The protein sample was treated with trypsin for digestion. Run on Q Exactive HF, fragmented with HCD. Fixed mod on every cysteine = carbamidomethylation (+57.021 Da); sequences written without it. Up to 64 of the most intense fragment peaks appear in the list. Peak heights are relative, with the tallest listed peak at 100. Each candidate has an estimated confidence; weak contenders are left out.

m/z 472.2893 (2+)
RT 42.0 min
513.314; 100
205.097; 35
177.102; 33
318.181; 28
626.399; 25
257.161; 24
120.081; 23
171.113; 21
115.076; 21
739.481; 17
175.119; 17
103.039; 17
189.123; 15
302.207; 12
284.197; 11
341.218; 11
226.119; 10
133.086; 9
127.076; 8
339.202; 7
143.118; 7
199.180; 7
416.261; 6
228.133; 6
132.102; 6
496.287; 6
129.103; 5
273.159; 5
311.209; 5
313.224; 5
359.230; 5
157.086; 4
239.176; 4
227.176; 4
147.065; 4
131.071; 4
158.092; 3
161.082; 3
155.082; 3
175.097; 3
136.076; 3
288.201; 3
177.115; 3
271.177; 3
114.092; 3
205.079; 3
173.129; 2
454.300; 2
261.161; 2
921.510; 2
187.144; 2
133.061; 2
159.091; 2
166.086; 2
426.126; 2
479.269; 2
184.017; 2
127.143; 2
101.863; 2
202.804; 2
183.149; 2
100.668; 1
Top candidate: GFILPGAIR - 99%
Molecular formula: C45H74N12O10; Mass error: -1.1 ppm; Bond coverage: 6 of 8; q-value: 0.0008; Neutral mass: 942.564 Da; Order not fixed by the main ion series: G1-F2, G6-A7
Identified fragments: 120.081: F immonium, 155.082: internal PG, 158.092: y1-NH3, 175.119: y1, 177.102: a2, 199.180: internal IL-CO, 205.097: b2, 226.119: internal PGA, 227.176: internal IL, 257.161: y5^2+, 261.161: internal FI, 271.177: y2-NH3, 288.201: y2, 318.181: b3, 339.202: internal LPGA, 416.261: y4, 496.287: y5-NH3, 513.314: y5, 626.399: y6, 739.481: y7